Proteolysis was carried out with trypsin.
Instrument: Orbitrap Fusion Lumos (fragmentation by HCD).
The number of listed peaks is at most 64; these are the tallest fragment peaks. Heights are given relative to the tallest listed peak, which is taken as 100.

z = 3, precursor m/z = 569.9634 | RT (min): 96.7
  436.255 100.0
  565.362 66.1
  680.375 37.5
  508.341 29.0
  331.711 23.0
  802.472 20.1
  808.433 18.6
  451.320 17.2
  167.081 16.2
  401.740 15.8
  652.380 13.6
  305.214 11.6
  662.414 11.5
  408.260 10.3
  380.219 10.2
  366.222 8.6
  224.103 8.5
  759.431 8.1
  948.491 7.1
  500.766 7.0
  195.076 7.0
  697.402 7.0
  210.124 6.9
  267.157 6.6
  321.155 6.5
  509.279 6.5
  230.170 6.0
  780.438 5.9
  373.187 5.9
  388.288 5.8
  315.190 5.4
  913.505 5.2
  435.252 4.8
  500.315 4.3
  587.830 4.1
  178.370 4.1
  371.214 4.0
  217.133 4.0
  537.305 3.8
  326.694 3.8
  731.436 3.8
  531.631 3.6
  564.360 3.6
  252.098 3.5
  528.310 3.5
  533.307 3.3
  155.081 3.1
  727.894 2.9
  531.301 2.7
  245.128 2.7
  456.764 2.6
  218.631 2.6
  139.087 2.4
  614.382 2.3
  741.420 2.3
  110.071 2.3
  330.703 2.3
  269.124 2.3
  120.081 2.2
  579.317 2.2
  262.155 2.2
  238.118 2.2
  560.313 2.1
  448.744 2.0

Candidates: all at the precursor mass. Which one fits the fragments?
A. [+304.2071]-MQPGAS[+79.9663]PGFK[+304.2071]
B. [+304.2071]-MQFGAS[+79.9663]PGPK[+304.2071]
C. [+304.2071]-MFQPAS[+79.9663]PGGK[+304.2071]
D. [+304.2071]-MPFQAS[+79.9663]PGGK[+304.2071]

[+304.2071]-MPFQAS[+79.9663]PGGK[+304.2071], listed as D. Totals of matched b and y ions: 2 for A, 2 for B, 7 for C and 9 for D.

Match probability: 0.99
Peak annotations: 451.320 (y1 +K[+304.2071]), 508.341 (y2 +G), 565.362 (y3 +G), 662.414 (y4 +P), 331.711 (y4^2+), 436.255 (b1 +[+304.2071]-M), 533.307 (b2 +P), 680.375 (b3 +F), 808.433 (b4 +Q), 731.436 (y5-98), 366.222 (y5-98^2+), 802.472 (y6-98), 401.740 (y6-98^2+), 587.830 (y9-98^2+), 948.491 (b6-98), 408.260 (a1), 652.380 (a3), 780.438 (a4), 537.305 (parent-98^3+), 155.081 (int PG), 217.133 (int PF-28), 245.128 (int PF), 373.187 (int PFQ), 120.081 (imm. F), 305.214 (tag ion)